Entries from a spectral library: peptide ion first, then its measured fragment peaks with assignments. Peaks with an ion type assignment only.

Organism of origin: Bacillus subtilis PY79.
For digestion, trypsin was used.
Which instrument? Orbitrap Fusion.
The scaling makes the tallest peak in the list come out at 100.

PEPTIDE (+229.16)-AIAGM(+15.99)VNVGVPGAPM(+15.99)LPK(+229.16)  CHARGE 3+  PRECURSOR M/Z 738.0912
155.082	11	int. PG
169.098	2	int. AP
186.124	3	int. VN-CO
214.119	8	int. VN
226.119	10	int. PGA
230.171	32	tag ion
237.169	2	y2(2+)
245.096	22	int. PM(+15.99)
273.213	2	a1
301.209	7	b1
323.172	2	int. PGAP
358.181	9	int. PM(+15.99)L
376.277	23	y1
386.298	3	a2
414.293	13	b2
470.208	4	int. PGAPM(+15.99)
473.330	100	y2
485.330	12	b3
542.352	35	b4
583.292	2	int. PGAPM(+15.99)L
586.415	19	y3
625.390	14	b5-CH4SO
669.452	7	y4-CH4SO
689.388	88	b5
724.457	8	b6-CH4SO
733.453	4	y4
760.460	3	a6
766.505	38	y5-CH4SO
788.456	27	b6
830.504	45	y5
838.501	22	b7-CH4SO
884.486	2	b7-H2O
885.472	2	b7-NH3
894.561	2	y7-CH4SO
902.500	29	b7
937.569	14	b8-CH4SO
973.576	3	a8
991.616	31	y8-CH4SO
994.591	24	b9-CH4SO
1001.564	22	b8
1055.614	31	y8
1058.589	29	b9
1093.657	7	b10-CH4SO
1129.661	3	a10
1157.658	9	b10
Confidence: very high

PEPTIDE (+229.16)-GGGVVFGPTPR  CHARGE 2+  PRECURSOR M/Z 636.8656
112.087	5	R-NH3 immonium
120.081	23	F immonium
158.093	9	y1-NH3
175.119	21	y1
230.171	87	tag ion
255.146	58	y2-NH3
256.129	5	int. GPT
259.197	5	a1
272.172	18	y2
287.192	9	b1
316.219	4	a2
401.236	15	b3
472.310	30	a4
500.305	66	b4
510.269	7	y5-NH3
527.295	12	y5
571.378	13	a5
599.374	100	b5
674.365	14	y6
718.448	10	a6
746.442	42	b6
773.438	11	y7
803.464	62	b7
929.520	4	y9
1001.565	12	b9
Confidence: very high